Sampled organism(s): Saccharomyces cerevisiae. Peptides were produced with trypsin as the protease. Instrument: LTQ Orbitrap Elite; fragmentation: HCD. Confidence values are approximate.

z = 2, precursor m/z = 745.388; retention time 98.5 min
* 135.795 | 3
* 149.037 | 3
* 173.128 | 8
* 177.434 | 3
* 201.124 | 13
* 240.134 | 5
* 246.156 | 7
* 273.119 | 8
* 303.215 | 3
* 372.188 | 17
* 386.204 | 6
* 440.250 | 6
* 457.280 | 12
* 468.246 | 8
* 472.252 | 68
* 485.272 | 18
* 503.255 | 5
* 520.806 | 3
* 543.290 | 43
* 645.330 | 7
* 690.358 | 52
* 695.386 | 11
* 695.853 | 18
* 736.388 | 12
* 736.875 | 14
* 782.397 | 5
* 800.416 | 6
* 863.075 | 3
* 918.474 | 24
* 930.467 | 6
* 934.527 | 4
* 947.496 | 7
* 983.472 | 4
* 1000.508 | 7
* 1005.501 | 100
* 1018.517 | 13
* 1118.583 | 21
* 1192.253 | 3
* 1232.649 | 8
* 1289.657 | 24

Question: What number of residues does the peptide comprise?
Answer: 13 amino acid residues.

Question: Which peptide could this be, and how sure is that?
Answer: VTGNISK[Succinyl]FAPEAR, 99%

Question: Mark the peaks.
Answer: y8 at 1005.501, y4 at 472.252, y6 at 690.358, y5 at 543.290, y7 at 918.474, y11 at 1289.657, y9 at 1118.583, b5 at 485.272, y12^2 at 695.853, b4 at 372.188, prec-17^2 at 736.875, b9 at 1018.517, b2 at 201.124, prec-18^2 at 736.388, a5 at 457.280, a2 at 173.128, int. TGN at 273.119, b5-17 at 468.246, y11^2 at 645.330, b9-18 at 1000.508, y2 at 246.156, int. TGNI at 386.204, b7 at 800.416, y8^2 at 503.255, b3-18 at 240.134

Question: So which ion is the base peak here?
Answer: That peak, m/z 1005.501, is y8: the last 8 residues (SKFAPEAR), charge 1+.

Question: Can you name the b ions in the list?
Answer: b2, b4, b5, b7 and b9.

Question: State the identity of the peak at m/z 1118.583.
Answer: m/z 1118.583 is due to y9, that is, the last 9 residues (ISKFAPEAR), charge 1+.